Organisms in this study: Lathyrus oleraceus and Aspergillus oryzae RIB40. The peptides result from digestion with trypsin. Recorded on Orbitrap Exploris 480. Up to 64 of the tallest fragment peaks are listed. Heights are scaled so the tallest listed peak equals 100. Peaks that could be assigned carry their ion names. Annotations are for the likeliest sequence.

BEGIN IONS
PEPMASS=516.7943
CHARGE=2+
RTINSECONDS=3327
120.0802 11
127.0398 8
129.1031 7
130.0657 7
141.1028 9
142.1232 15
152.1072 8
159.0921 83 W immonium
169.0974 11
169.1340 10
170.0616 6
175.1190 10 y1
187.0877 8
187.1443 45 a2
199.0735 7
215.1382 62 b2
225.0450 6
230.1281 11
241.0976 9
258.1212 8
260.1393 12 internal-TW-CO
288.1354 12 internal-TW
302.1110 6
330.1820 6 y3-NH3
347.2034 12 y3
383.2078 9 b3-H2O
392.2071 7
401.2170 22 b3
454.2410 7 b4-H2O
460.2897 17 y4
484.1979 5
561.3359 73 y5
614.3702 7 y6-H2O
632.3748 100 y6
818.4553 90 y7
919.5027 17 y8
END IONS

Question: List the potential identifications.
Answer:
1) LTWATITAR | confident, 99%